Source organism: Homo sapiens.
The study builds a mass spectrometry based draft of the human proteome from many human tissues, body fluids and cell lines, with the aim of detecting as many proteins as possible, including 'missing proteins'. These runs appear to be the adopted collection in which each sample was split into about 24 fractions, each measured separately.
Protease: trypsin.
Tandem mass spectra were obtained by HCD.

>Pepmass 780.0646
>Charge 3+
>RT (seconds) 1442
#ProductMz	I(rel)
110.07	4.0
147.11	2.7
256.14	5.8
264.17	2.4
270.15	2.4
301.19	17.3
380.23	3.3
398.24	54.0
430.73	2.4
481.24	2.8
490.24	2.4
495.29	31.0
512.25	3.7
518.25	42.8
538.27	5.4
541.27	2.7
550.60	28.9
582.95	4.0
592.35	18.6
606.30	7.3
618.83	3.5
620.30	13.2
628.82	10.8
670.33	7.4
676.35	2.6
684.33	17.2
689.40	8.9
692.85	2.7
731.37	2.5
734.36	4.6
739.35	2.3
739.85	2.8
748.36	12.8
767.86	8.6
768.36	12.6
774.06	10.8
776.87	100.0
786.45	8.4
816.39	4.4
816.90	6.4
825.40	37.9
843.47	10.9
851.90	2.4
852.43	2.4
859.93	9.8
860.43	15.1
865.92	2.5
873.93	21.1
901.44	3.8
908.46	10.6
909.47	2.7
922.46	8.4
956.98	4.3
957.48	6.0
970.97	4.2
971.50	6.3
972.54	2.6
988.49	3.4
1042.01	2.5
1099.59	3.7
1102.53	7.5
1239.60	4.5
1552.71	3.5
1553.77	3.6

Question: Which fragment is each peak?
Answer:
147.11 → y_1
301.19 → y_3
398.24 → y_4
495.29 → y_5
592.35 → y_6
689.40 → y_7
786.45 → y_8
843.47 → y_9
1099.59 → y_11
618.83 → y_12²⁺
852.43 → y_17²⁺
256.14 → b_2
538.27 → b_5
860.43 → b_8
430.73 → b_8²⁺
988.49 → b_9
1102.53 → b_11
1239.60 → b_12
620.30 → b_12²⁺
684.33 → b_13²⁺
748.36 → b_14²⁺
776.87 → b_15²⁺
825.40 → b_16²⁺
873.93 → b_17²⁺
922.46 → b_18²⁺
970.97 → b_19²⁺
380.23 → y_4-H2O
731.37 → y_15-NH3²⁺
739.35 → b_14-H2O²⁺
739.85 → b_14-NH3²⁺
767.86 → b_15-H2O²⁺
768.36 → b_15-NH3²⁺
816.39 → b_16-H2O²⁺
774.06 → precursor-H2O³⁺
110.07 → H immonium
816.90 → b_16-H2O²⁺ 13C

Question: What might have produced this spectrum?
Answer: (+42.01)-GRPQGPPQQGGHQQGPPPPPPGK
Match confidence: 0.99
Alternative assignments: nothing close

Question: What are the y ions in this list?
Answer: y1, y3, y4, y5, y6, y7, y8, y9, y11, y12 and y17.

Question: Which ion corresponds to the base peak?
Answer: The ion at m/z 776.87 is b_15²⁺, corresponding to the first 15 residues (GRPQGPPQQGGHQQG), charge 2+.